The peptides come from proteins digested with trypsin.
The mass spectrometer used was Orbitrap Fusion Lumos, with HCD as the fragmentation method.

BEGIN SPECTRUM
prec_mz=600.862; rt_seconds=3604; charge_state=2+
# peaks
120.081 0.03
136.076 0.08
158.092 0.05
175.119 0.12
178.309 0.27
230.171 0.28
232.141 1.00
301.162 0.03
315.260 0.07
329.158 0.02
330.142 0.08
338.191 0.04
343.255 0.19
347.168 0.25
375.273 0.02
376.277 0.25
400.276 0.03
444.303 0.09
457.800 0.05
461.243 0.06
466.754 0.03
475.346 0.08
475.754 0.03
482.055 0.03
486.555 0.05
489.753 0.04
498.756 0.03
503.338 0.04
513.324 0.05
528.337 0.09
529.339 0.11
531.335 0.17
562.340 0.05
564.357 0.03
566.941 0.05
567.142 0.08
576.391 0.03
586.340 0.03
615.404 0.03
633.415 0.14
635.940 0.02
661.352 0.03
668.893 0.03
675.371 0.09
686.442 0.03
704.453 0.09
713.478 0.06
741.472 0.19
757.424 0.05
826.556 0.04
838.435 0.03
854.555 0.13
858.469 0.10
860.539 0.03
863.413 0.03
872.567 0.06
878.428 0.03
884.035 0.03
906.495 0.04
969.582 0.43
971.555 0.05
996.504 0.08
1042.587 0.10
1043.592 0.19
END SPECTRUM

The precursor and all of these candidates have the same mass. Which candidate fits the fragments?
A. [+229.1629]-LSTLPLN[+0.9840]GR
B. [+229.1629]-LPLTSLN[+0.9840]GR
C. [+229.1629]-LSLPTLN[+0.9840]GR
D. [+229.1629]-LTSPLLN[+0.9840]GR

Answer D: [+229.1629]-LTSPLLN[+0.9840]GR. Matches (b and y ions) = 9 for A, 8 for B, 8 for C and 11 for D.

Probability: 99%
Marked peaks: 232.141 (y2); 969.582 (b7); 230.171 (cleaved tag); 347.168 (y3); 741.472 (b5); 343.255 (b1); 531.335 (b3); 854.555 (b6); 175.119 (y1); 858.469 (y8); 444.303 (b2); 330.142 (y3-NH3); 315.260 (a1); 713.478 (a5); 757.424 (y7); 158.092 (y1-NH3); 513.324 (b3-H2O); 503.338 (a3); 826.556 (a6); 329.158 (y3-H2O)